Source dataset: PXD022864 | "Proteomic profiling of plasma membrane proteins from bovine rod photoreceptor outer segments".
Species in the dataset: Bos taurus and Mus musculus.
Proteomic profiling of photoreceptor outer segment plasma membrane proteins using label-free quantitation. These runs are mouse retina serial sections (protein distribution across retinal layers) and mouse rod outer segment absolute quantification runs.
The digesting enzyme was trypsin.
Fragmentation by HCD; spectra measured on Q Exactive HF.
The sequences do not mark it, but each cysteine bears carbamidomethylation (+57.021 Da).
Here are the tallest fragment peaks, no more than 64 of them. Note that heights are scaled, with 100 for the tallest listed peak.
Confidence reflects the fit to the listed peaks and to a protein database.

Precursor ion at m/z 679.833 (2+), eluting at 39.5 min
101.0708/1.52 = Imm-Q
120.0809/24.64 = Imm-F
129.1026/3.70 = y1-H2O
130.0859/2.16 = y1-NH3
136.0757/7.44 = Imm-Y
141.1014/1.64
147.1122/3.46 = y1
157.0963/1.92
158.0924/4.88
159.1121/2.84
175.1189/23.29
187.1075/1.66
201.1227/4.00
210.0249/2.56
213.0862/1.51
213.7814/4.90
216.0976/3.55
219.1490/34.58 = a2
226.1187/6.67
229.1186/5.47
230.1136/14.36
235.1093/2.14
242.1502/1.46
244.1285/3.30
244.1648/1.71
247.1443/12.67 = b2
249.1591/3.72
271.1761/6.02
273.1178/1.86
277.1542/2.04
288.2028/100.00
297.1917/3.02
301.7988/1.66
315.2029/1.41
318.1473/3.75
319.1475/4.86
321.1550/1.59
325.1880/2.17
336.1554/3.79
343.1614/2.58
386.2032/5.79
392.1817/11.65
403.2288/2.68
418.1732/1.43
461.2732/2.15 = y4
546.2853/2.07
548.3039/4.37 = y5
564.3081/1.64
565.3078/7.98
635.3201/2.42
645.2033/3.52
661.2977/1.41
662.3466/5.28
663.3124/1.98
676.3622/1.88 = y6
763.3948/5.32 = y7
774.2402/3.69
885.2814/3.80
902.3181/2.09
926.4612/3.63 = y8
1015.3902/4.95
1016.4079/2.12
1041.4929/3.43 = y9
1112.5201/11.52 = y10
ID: FVADYSQSNTVK (prob. 99%)
Mods: none
Calculated mass: 1357.6514 Da
Stretches of unproven order: F1-V2, N9-V11